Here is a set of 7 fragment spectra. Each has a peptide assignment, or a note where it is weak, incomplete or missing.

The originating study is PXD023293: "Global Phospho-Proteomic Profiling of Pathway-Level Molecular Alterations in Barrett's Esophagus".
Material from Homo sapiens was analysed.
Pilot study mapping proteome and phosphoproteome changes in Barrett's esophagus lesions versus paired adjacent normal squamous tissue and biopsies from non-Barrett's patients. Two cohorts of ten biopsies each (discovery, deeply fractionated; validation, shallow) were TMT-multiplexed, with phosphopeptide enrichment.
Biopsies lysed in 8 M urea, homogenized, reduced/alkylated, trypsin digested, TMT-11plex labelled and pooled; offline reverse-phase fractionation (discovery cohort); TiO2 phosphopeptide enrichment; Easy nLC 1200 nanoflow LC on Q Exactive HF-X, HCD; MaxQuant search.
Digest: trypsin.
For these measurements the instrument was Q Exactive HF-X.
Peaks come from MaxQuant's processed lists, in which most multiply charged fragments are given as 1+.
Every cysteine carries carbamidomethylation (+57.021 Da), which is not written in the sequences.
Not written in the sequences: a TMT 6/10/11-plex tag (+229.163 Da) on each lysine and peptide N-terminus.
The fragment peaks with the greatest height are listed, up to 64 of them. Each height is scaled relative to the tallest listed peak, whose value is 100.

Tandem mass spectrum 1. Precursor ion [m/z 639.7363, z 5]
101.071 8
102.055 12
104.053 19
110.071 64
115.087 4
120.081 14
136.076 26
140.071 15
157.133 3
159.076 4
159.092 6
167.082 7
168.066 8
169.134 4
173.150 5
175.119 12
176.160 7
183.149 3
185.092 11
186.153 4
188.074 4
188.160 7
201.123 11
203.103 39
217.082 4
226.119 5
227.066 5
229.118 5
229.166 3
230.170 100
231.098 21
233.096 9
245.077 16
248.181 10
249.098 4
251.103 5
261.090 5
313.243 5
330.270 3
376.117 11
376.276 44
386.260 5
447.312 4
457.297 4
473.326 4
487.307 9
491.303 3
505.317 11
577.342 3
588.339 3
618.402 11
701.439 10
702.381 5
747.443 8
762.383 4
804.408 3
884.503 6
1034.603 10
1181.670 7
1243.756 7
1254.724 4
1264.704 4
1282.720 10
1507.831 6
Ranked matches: unknown

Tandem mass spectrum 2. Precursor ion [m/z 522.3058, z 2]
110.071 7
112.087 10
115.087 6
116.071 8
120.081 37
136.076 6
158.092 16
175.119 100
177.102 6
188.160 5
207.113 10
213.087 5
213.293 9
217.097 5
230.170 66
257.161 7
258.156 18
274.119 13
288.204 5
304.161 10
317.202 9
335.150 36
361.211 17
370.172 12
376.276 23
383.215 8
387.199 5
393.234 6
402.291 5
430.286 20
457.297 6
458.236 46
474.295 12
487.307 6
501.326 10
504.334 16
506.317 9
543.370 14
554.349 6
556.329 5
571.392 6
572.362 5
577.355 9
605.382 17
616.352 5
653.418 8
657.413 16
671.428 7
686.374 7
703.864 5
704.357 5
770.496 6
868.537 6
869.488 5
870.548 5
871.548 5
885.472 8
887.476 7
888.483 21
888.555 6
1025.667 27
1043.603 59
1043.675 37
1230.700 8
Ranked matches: {"SLINPDR": 0.25}
Fragment assignments: 175.119 y1 +R; 387.199 y3 +PD; 317.202 b1 +S; 430.286 b2 +L; 543.370 b3 +I; 657.413 b4 +N; 869.488 b6 +PD; 158.092 y1-NH3; 370.172 y3-NH3; 402.291 a2; 1043.603 parent; 112.087 Imm-R-NH3; 230.170 intact tag

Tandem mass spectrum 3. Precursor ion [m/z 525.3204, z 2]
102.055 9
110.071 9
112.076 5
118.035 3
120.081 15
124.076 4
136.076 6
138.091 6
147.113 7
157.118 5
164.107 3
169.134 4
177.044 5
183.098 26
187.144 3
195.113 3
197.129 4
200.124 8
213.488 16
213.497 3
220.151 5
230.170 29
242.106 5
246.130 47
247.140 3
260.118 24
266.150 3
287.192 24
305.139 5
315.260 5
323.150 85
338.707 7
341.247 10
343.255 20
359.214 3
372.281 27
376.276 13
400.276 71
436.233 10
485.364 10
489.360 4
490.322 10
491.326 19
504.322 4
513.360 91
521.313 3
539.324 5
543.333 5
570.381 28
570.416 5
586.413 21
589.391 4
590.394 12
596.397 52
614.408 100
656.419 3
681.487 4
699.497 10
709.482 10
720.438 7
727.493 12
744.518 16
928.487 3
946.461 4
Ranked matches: no confident match

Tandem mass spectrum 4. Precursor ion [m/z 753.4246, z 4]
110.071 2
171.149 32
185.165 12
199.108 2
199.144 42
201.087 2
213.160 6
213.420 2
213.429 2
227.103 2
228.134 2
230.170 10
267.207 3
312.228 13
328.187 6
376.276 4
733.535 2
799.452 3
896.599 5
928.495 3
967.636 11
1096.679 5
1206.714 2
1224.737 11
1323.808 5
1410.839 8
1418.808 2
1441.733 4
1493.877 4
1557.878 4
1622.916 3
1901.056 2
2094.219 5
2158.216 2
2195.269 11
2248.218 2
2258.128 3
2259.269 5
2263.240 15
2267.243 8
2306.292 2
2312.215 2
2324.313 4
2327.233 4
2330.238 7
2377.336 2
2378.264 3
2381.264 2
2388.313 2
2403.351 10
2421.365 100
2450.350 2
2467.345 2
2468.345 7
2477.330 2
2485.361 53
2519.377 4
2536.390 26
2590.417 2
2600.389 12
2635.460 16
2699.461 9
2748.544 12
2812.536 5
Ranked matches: no peptide assigned

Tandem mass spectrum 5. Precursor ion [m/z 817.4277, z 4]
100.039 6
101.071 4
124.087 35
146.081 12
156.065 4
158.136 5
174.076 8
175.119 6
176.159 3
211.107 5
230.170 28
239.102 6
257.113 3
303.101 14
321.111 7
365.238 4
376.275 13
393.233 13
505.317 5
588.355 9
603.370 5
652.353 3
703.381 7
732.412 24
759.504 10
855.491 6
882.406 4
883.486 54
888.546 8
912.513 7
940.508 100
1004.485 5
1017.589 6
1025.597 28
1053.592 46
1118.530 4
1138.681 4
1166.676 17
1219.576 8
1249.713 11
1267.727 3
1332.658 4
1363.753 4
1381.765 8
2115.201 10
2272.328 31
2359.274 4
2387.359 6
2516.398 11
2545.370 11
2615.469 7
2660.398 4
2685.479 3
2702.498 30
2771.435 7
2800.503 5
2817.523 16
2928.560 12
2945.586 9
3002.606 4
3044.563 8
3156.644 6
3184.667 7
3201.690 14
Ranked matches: unassigned

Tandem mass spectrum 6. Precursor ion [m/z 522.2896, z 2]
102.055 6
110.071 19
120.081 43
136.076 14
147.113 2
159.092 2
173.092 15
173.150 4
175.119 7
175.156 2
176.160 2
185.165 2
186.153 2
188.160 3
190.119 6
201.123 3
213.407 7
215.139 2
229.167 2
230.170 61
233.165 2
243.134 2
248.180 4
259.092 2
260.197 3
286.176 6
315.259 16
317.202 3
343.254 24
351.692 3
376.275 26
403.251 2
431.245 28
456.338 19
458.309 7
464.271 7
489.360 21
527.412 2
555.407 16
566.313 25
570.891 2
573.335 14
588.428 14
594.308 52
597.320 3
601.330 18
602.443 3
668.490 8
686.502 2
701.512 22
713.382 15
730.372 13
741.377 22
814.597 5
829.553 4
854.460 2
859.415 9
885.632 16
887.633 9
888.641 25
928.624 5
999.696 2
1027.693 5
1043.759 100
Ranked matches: unidentified

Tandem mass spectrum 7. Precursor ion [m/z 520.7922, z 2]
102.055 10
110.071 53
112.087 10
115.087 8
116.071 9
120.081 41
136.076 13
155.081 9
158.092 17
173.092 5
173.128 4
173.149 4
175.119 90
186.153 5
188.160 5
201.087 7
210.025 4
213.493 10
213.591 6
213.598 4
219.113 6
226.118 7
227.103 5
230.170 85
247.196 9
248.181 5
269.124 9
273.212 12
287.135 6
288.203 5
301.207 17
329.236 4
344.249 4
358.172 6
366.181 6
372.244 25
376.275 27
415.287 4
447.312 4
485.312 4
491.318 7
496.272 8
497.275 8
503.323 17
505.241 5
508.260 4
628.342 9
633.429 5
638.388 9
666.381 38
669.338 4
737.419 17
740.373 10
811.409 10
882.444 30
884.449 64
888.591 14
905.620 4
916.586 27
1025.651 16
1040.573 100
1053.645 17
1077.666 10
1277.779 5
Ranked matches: {"AAFFAER": 0.75}
Fragment assignments: 175.119 y1 +R; 669.338 y5; 740.373 y6 +A; 301.207 b1 +A; 372.244 b2 +A; 666.381 b4 +FF; 737.419 b5 +A; 158.092 y1-NH3; 287.135 y2-NH3; 358.172 y3-NH3; 505.241 y4-NH3; 273.212 a1; 344.249 a2; 491.318 a3; 638.388 a4; 1040.573 parent; 366.181 AFF internal; 102.055 Imm-E; 112.087 Imm-R-NH3; 120.081 Imm-F; 230.170 intact tag